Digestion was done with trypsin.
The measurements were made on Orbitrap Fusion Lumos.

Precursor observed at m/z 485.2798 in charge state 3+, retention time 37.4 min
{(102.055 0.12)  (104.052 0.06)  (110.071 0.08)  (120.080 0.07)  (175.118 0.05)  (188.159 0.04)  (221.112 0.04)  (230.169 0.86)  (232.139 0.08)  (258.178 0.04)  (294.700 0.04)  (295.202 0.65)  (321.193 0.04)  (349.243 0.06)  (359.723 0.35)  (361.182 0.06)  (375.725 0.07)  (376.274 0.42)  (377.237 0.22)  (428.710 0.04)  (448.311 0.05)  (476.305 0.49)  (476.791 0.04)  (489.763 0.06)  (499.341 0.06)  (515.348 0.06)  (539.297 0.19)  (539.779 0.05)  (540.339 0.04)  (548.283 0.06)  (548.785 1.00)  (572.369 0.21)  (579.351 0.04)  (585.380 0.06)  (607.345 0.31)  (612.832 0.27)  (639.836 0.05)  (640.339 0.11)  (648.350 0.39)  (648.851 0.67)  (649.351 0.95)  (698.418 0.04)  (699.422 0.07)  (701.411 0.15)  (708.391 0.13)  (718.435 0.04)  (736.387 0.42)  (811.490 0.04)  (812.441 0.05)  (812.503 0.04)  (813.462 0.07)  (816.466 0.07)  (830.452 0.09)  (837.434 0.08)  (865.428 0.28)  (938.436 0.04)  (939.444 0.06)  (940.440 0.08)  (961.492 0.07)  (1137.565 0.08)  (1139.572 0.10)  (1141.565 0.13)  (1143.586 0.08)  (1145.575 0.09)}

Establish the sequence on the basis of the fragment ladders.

The 3+ precursor ion, m/z 485.2798, has neutral mass 1452.818 Da.

b ladder from the N-terminus, baseline proton = 1.007:
b1 377.237: +376.230 = F with the terminal +229.16
b2 476.305: +99.068 = V
b3 607.345: +131.040 = M
b4 736.387: +129.042 = E
b5 865.428: +129.041 = E
Delta mass, final b ion to full peptide (MH+ minus water): 570.39 = residues not identified by this step

Combined: (tmt)-FVMEE<570.39>. These steps give only the mass of each gap.

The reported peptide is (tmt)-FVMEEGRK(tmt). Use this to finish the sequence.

570.39 = GRK(tmt) (calculated 570.380)
The peptide's calculated mass is 1452.816 Da.

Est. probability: 99%
Explained peaks: immonium E (102.055) | immonium M (104.052) | immonium F (120.080) | tag ion (230.169) | y_2-NH3++ (258.178) | y_3++ (295.202) | a_1 (349.243) | y_4++ (359.723) | y_1 (376.274) | b_1 (377.237) | a_2 (448.311) | b_2 (476.305) | y_6++ (489.763) | y_2-NH3 (515.348) | y_7++ (539.297) | b_7++ (539.779) | y_3-NH3 (572.369) | a_3 (579.351) | b_3 (607.345) | y_4-NH3 (701.411) | a_4 (708.391) | y_4 (718.435) | b_4 (736.387) | y_5-NH3 (830.452) | a_5 (837.434) | b_5 (865.428) | y_6-NH3 (961.492)